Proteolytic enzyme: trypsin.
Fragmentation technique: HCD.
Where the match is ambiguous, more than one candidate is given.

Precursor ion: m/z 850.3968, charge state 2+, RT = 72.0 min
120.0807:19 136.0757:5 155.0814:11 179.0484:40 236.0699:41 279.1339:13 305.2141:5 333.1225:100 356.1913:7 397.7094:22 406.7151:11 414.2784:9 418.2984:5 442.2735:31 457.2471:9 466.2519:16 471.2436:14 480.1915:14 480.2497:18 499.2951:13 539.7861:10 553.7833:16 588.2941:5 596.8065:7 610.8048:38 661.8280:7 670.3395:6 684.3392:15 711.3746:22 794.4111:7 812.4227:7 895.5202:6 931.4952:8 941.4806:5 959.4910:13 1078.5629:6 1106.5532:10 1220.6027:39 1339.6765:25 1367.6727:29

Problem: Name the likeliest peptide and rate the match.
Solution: [+304.2071]-HGPDTFFNFPGC[+57.0215] [99%]

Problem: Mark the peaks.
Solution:
- y1, 179.05
- y2, 236.07
- y3, 333.12
- y4, 480.19
- b1, 442.27
- b2, 499.30
- b4, 711.37
- b5, 812.42
- b6, 959.49
- b6^2, 480.25
- b7, 1106.55
- b7^2, 553.78
- b8, 1220.60
- b8^2, 610.80
- b9, 1367.67
- b9^2, 684.34
- b5-18, 794.41
- b6-18, 941.48
- b6-18^2, 471.24
- a1, 414.28
- a6, 931.50
- a7, 1078.56
- a9, 1339.68
- int(GP), 155.08
- imm F, 120.08
- intact tag, 305.21

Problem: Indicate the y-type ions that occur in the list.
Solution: y1, y2, y3 and y4.

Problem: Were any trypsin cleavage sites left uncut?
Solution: No.